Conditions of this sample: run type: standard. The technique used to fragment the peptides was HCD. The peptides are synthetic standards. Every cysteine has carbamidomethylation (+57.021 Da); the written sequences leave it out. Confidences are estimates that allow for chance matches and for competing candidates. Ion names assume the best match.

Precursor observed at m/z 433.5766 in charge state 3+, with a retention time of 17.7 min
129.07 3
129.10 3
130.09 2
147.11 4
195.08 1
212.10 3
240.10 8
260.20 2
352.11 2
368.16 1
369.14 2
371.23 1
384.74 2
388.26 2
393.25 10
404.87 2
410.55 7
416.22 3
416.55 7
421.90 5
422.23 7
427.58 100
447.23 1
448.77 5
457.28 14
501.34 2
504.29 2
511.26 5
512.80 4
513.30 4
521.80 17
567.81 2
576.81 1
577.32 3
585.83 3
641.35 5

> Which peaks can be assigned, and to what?
129.10 = y1-H2O, 130.09 = y1-NH3, 147.11 = y1, 240.10 = b2-NH3, 260.20 = y2, 368.16 = b3-H2O, 369.14 = b3-NH3, 371.23 = y3-NH3, 384.74 = y6-NH3++, 388.26 = y3, 393.25 = y6++, 427.58 = precursor-H2O+++, 447.23 = b7-H2O++, 448.77 = y7-NH3++, 457.28 = y7++, 501.34 = y4, 511.26 = b8-H2O++, 512.80 = y8-H2O++, 513.30 = y8-NH3++, 521.80 = y8++, 567.81 = b9-H2O++, 576.81 = b9++, 577.32 = y9-NH3++, 585.83 = y9++

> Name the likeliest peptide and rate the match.
1) QQEQRQLQLK	99%